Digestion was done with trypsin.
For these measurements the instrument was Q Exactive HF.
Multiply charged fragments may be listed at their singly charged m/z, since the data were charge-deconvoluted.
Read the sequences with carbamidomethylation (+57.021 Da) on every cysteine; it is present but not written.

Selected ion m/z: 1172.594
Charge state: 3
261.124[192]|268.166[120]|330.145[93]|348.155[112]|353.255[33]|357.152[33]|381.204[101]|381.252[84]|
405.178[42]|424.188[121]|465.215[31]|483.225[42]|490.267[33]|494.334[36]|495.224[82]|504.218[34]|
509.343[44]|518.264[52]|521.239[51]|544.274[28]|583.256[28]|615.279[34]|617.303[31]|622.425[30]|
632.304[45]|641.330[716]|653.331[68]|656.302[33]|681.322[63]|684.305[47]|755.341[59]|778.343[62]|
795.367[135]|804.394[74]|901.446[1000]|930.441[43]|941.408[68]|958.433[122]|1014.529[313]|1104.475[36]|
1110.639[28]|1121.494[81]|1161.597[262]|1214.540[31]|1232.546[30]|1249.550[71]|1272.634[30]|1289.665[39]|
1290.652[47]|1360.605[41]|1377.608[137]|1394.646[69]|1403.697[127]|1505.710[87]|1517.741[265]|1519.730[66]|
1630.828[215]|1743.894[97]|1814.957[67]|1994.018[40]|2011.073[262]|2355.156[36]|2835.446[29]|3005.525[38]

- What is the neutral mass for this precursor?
  A neutral mass of 3514.760 Da follows from (m/z − 1.00728) × 3.

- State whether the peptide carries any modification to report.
  No, nothing to report.

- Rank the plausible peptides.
  YPSYGLNYYQQKPVALINNQFLPYPYYAK (0.98)

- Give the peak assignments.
  m/z 544.274: y(4)
m/z 641.330: y(5)
m/z 804.394: y(6)
m/z 901.446: y(7)
m/z 1014.529: y(8)
m/z 1161.597: y(9)
m/z 1289.665: y(10)
m/z 1403.697: y(11)
m/z 1517.741: y(12)
m/z 1630.828: y(13)
m/z 1743.894: y(14)
m/z 1814.957: y(15)
m/z 2011.073: y(17)
m/z 2835.446: y(23)
m/z 3005.525: y(25)
m/z 261.124: b(2)
m/z 348.155: b(3)
m/z 681.322: b(6)
m/z 795.367: b(7)
m/z 958.433: b(8)
m/z 1121.494: b(9)
m/z 1249.550: b(10)
m/z 1377.608: b(11)
m/z 1505.710: b(12)
m/z 2355.156: b(20)
m/z 1272.634: y(10)-NH3
m/z 330.145: b(3)-H2O
m/z 778.343: b(7)-NH3
m/z 941.408: b(8)-NH3
m/z 1104.475: b(9)-NH3
m/z 653.331: a(6)
m/z 930.441: a(8)
m/z 268.166: internal-PVA
m/z 357.152: internal-NNQ
m/z 381.252: internal-PVAL
m/z 405.178: internal-PSYG
m/z 424.188: internal-YPY
m/z 494.334: internal-PVALI
m/z 495.224: internal-PYYA
m/z 504.218: internal-NNQF
m/z 518.264: internal-PSYGL
m/z 521.239: internal-PYPY
m/z 632.304: internal-PSYGLN
m/z 684.305: internal-PYPYY
m/z 755.341: internal-PYPYYA